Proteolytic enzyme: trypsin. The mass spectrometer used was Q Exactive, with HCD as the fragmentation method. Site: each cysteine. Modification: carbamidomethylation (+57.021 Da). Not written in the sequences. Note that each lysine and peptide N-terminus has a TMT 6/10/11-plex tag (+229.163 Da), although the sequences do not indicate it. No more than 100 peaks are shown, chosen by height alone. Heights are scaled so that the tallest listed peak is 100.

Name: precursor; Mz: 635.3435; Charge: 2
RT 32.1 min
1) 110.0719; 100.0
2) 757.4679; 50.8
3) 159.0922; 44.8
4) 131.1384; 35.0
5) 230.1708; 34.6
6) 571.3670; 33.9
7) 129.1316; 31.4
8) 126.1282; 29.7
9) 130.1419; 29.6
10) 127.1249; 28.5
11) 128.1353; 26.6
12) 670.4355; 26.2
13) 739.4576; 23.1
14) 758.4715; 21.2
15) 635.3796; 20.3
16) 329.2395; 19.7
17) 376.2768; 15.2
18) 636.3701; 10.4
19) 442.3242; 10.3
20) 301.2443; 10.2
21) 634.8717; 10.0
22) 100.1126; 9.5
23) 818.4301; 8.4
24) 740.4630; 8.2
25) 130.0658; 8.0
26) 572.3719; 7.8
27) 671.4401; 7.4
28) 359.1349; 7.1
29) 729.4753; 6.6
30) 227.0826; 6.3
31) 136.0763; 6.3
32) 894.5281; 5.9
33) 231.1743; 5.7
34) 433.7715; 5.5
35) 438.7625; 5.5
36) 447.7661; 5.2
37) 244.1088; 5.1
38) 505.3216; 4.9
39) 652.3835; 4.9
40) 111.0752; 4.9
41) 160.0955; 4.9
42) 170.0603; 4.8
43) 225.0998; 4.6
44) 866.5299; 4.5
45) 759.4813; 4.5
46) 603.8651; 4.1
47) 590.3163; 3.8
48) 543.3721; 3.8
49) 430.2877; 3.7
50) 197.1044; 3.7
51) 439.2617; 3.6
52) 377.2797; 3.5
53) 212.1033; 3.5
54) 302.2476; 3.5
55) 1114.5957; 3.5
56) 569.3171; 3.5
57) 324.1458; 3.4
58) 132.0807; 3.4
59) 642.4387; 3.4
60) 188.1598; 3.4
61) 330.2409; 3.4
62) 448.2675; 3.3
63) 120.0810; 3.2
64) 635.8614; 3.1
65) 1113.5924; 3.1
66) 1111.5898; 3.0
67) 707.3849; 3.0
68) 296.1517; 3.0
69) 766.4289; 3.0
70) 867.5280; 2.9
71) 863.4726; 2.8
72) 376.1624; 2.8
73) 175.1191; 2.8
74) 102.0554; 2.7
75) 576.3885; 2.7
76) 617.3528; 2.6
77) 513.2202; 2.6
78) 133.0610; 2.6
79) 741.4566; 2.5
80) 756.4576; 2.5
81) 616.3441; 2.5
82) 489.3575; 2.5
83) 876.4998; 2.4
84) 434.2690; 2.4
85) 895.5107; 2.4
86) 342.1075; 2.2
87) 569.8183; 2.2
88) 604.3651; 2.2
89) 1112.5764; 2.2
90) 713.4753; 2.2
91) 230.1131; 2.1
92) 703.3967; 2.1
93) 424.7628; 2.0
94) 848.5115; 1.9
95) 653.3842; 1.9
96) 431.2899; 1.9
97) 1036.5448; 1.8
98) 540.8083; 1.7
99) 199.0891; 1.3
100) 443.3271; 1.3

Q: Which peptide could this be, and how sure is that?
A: VIEVSHWGN
Certainty: very high

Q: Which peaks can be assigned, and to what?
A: 102.0554 [immonium E] | 110.0719 [immonium H] | 111.0752 [immonium H 13C] | 126.1282 [tag reporter] | 127.1249 [tag reporter] | 128.1353 [tag reporter] | 129.1316 [tag reporter] | 130.1419 [tag reporter] | 131.1384 [tag reporter] | 133.0610 [y1] | 159.0922 [immonium W] | 160.0955 [immonium W 13C] | 197.1044 [int SH-CO] | 225.0998 [int SH] | 230.1708 [intact tag] | 231.1743 [intact tag 13C] | 244.1088 [int WG] | 296.1517 [int HW-CO] | 301.2443 [a1] | 302.2476 [a1 13C] | 324.1458 [int HW] | 329.2395 [b1] | 330.2409 [b1 13C] | 359.1349 [y3-NH3] | 376.1624 [y3] | 438.7625 [b6-H2O++] | 439.2617 [b6-H2O++ 13C] | 442.3242 [b2] | 443.3271 [b2 13C] | 447.7661 [b6++] | 448.2675 [b6++ 13C] | 513.2202 [y4] | 540.8083 [b7++] | 543.3721 [a3] | 569.3171 [b8++] | 569.8183 [b8++ 13C] | 571.3670 [b3] | 572.3719 [b3 13C] | 642.4387 [a4] | 670.4355 [b4] | 671.4401 [b4 13C] | 729.4753 [a5] | 739.4576 [b5-H2O] | 740.4630 [b5-H2O 13C] | 757.4679 [b5] | 758.4715 [b5 13C] | 759.4813 [b5 13C2] | 866.5299 [a6] | 867.5280 [a6 13C] | 894.5281 [b6]

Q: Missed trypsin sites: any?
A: Count: 0.